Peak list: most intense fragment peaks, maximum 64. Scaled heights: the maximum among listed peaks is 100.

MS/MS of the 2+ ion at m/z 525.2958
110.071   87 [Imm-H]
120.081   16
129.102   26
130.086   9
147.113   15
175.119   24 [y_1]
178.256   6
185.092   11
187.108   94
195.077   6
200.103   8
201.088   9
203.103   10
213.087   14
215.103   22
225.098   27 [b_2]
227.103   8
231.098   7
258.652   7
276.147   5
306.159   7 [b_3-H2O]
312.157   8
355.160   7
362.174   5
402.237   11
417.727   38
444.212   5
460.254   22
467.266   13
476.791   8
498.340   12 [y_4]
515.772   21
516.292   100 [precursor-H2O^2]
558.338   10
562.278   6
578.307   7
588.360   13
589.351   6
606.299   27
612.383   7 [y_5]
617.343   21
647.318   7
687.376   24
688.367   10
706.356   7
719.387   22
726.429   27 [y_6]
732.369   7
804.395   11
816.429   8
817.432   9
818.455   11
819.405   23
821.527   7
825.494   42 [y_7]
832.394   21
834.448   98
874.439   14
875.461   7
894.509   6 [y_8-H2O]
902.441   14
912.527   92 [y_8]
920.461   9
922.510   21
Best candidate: HSVNNPILR (99%)
Modifications: none
Monoisotopic mass: 1048.5778 Da
Intensity explained: 34%
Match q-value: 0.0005
Observed mass: 1048.577 Da
Order not fixed by the main ion series: P6-L8
Probable second peptide in the scan: DVFERPSAK, charge 2, m/z 524.77; its peaks: y_1 147.113 | b_2 215.103 | b_3 362.174 | y_4 402.237 | y_5 558.338 | b_5 647.318 | y_6 687.376 | y_7 834.448 | b_8 902.441

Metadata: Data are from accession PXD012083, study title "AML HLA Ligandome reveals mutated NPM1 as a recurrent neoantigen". The sample analysed here came from Homo sapiens. Experimental condition: clinical group: acute myeloid leukemia; extract: HLA-bound peptides (immunoprecipitation). No protease digestion was performed before the peptides were measured. Fragment ions were generated by HCD.